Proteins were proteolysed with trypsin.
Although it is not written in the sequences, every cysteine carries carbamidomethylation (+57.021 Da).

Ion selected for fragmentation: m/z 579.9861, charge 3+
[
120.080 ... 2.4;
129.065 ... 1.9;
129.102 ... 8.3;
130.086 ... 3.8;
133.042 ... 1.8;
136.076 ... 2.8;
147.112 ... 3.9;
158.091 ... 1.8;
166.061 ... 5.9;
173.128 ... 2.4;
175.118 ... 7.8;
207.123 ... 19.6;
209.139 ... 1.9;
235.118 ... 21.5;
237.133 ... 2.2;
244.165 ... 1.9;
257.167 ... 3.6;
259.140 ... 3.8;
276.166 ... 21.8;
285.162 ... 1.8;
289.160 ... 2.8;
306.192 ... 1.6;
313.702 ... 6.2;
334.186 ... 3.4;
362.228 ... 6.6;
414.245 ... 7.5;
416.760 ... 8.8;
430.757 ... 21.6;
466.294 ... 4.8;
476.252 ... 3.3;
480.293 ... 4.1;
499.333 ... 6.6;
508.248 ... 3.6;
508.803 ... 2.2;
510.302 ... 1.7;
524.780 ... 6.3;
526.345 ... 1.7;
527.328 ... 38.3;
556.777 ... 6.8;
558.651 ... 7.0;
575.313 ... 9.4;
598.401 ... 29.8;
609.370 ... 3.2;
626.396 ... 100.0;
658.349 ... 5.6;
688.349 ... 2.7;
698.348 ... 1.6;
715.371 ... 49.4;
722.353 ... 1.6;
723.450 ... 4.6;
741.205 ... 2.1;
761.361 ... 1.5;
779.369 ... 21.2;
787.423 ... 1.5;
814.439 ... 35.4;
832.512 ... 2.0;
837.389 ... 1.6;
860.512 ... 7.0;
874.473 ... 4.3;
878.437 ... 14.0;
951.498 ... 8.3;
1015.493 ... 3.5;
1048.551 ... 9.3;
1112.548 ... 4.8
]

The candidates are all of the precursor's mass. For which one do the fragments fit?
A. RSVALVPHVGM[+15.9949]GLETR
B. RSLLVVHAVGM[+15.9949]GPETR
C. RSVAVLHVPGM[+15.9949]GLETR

A: RSVALVPHVGM[+15.9949]GLETR.

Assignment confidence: 0.99
Peak assignments: b_6 = 626.396; y_7-CH4SO = 715.371; b_5 = 527.328; y_8-CH4SO = 814.439; a_6 = 598.401; y_2 = 276.166; b_8++ = 430.757; internal PH = 235.118; y_7 = 779.369; internal PH-CO = 207.123; y_8 = 878.437; y_5 = 575.313; y_10-CH4SO = 1048.551; y_9-CH4SO = 951.498; y_1 = 175.118; b_4 = 414.245; parent-CH4SO+++ = 558.651; b_8 = 860.512; y_10++ = 556.777; b_7++ = 362.228; a_5 = 499.333; y_10-CH4SO++ = 524.780; b_6++ = 313.702; y_6-CH4SO = 658.349; y_10 = 1112.548; b_7 = 723.450; b_9++ = 480.293; y_2-NH3 = 259.140; y_9++ = 508.248; y_9 = 1015.493; internal VPH = 334.186; y_9-CH4SO++ = 476.252; b_6-NH3 = 609.370; internal HV = 237.133; b_10++ = 508.803; a_8 = 832.512; internal HV-CO = 209.139; y_1-NH3 = 158.091; b_5-NH3 = 510.302; y_6 = 722.353; y_7-H2O = 761.361